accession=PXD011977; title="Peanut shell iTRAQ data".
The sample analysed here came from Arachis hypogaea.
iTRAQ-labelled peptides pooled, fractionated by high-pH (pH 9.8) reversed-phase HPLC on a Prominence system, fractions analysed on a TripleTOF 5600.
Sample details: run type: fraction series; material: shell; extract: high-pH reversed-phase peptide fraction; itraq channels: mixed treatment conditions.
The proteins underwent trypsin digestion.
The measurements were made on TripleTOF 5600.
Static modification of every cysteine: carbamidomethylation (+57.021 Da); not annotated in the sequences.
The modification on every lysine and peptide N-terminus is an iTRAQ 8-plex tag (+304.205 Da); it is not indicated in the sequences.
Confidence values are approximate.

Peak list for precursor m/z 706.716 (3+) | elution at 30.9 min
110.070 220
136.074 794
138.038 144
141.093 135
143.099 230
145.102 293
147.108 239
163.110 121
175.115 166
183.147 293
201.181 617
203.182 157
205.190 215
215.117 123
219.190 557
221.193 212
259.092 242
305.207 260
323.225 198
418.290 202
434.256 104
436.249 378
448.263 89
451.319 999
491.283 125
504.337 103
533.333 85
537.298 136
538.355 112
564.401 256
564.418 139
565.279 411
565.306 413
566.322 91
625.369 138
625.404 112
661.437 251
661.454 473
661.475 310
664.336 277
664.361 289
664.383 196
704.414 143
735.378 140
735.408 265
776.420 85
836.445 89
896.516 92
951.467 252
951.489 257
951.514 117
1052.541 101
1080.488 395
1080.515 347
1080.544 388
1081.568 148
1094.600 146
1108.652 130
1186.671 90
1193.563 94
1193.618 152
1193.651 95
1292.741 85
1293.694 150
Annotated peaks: Y immonium = 136.074, b1 = 436.249, y1 = 451.319, a2 = 537.298, y2 = 564.401, b2 = 565.306, y3 = 661.454, b3 = 664.361, b4 = 735.408, b5 = 836.445, b6 = 951.467, b7 = 1080.515, b8 = 1193.618
Ranked matches:
#1 MEVATDELYTPIK | 99%
Chemical formula: C81[13C]14H156N20[15N]2O29S
Calculated monoisotopic mass: 2117.1540 Da
Intensity explained: 33%
Cleavages seen: 11 of 12
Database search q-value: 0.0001
Source protein: inorganic diphosphatase (Ahy_A02g005783, A0A445E8D9)
Position in protein: 113-125
Measured neutral mass: 2117.126 Da
Order not shown by the fragments: Y9-T10